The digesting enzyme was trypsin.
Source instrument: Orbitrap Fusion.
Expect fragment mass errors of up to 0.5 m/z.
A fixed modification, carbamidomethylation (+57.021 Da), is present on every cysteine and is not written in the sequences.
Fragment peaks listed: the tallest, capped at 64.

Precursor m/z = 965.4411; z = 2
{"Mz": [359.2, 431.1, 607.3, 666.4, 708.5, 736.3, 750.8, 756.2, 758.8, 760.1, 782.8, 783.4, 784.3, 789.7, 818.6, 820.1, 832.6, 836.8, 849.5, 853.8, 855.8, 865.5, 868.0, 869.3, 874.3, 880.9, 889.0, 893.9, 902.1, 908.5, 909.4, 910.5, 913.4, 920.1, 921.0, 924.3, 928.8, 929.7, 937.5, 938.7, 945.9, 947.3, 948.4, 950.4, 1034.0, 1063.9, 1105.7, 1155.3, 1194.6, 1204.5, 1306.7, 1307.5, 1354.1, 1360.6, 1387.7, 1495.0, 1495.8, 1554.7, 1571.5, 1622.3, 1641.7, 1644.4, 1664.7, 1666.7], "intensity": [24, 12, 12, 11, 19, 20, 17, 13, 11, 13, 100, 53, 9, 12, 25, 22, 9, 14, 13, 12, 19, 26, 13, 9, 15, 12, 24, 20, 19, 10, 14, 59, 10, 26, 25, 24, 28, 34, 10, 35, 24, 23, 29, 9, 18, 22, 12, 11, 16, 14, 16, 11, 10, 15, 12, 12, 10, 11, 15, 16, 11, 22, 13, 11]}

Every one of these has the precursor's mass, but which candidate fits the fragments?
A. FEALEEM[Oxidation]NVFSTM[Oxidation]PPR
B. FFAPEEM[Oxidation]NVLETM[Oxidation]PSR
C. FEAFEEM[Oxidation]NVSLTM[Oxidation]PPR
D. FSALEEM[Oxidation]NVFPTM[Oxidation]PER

Final answer: B, FFAPEEM[Oxidation]NVLETM[Oxidation]PSR. Matching the b and y ions to the spectrum gives 1 for A, 10 for B, 1 for C and 3 for D.

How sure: very high, 99%
Fragment ions:
| m/z | ion |
|---|---|
| 782.8 | y13²⁺ |
| 948.4 | y8 |
| 818.6 | y14²⁺ |
| 359.2 | y3 |
| 736.3 | y6 |
| 1194.6 | b10 |
| 1571.5 | b13 |
| 849.5 | y7 |
| 607.3 | y5 |
| 1554.7 | b13-NH3 |